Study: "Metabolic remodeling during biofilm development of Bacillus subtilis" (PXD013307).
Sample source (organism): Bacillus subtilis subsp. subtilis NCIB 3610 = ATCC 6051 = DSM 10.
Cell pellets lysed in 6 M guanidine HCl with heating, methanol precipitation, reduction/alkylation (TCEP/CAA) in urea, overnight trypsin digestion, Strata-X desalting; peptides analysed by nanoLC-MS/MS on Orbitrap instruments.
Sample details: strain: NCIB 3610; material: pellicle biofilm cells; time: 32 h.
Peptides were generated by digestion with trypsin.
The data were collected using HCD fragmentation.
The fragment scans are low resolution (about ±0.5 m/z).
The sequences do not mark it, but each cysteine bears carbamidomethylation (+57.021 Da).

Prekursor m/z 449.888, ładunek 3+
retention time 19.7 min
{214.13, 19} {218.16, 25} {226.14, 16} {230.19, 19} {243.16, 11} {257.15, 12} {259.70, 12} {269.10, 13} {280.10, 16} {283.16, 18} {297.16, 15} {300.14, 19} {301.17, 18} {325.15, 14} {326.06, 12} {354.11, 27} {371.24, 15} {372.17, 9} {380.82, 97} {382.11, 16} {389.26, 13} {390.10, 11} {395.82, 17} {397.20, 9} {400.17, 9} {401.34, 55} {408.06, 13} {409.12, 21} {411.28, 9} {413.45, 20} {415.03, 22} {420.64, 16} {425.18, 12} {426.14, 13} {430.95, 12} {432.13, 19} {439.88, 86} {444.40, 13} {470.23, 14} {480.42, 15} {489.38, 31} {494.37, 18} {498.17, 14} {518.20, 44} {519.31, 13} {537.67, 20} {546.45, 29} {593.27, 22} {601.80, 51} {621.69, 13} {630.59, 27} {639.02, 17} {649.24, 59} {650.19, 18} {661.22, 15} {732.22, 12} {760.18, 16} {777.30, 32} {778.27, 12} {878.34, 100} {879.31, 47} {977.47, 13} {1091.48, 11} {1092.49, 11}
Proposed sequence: AGQNVTQMHYAK
Est. probability: 0.99
Molecular formula: C57H90N18O18S
Calculated monoisotopic mass: 1346.6401 Da
Bond coverage: 8 of 11
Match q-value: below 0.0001
From protein: Phosphomethylpyrimidine synthase (thiC, P45740)
Organism: Bacillus subtilis
Order taken from the database: G2-Q3, H9-Y10, A11-K12
Fragment annotation:
  218.16 y2
  257.15 b3
  259.70 y4^2 or y6^3
  325.15 y5^2
  354.11 b4-17
  371.24 b4
  389.26 y6^2
  439.88 y7^2
  470.23 b5
  489.38 y8^2
  518.20 y4
  519.31 y4 isotope
  546.45 y9^2
  639.02 y11^2
  649.24 y5
  650.19 y5 isotope
  777.30 y6
  778.27 y6 isotope
  878.34 y7
  879.31 y7 isotope
  977.47 y8
  1091.48 y9